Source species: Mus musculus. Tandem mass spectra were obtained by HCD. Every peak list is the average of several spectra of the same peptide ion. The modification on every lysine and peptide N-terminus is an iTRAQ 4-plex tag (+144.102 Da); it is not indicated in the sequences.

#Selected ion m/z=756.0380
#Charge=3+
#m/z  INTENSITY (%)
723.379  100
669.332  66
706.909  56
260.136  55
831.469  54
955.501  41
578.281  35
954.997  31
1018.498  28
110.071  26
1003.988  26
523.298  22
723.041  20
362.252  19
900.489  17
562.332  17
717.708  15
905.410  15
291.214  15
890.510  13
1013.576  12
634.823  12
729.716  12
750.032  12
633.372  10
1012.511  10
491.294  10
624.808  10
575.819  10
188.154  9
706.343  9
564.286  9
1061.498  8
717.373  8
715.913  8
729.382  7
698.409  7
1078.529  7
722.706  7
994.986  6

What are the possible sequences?
* DPFQESGLHLS[Phospho]PTAAEAK [99%]

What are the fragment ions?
{"110.07": "H immonium", "260.14": "b1", "291.21": "y1", "362.25": "y2", "491.29": "y3", "562.33": "y4", "575.82": "y10-H3PO4++", "578.28": "b9++", "624.81": "y10++", "633.37": "y5", "634.82": "b10++", "669.33": "b11-H3PO4++", "723.38": "precursor-H3PO4+++", "750.03": "precursor-H2O+++", "831.47": "y7", "900.49": "y8-H3PO4", "905.41": "b7", "955.00": "y17-H3PO4++", "955.50": "y17-H3PO4++ M+1", "994.99": "y17-H2O++", "1003.99": "y17++", "1013.58": "y9-H3PO4", "1018.50": "b8"}

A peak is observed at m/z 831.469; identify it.
You are looking at y7 at m/z 831.469, which corresponds to the last 7 residues (PTAAEAK), charge 1+.

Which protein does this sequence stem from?
Na(+)/H(+) exchange regulatory cofactor NHE-RF2 (Nherf2, Q9JHL1), residues 293 to 310.

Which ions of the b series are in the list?
b1, b7, b8, b9 and b10.

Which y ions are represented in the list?
y1, y2, y3, y4, y5, y7, y10 and y17.